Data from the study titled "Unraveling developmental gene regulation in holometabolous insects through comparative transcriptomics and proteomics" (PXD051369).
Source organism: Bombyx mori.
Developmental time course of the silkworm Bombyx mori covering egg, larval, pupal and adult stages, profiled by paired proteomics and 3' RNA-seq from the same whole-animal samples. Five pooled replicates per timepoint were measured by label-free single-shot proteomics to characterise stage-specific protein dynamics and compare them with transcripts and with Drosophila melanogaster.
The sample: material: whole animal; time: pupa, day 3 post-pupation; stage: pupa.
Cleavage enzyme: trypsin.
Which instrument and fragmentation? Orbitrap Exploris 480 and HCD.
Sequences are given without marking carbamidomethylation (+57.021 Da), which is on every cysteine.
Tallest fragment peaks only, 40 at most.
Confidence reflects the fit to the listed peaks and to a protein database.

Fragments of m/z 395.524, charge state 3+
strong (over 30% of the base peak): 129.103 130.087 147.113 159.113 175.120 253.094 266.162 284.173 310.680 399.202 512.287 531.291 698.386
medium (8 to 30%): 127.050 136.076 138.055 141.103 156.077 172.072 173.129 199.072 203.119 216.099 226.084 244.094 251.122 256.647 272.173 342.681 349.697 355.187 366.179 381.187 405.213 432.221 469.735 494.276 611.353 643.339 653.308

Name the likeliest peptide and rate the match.
GGNEESVIDHK
Probability: 99%
Could also be: none found

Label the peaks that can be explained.
y4+ 512.287, y2+ 284.173, y1-H2O+ 129.103, y3+ 399.202, y1+ 147.113, y6+ 698.386, y1-NH3+ 130.087, internal-DH 253.094, y2-H2O+ 266.162, y4-H2O+ 494.276, y5+ 611.353, internal-IDH 366.179, y3-H2O+ 381.187, internal-NE-CO 216.099, internal-NE 244.094, y4++ 256.647, y8-H2O++ 469.735, internal-GN 172.072, y7-H2O++ 405.213, y6++ 349.697, internal-NE-H2O 226.084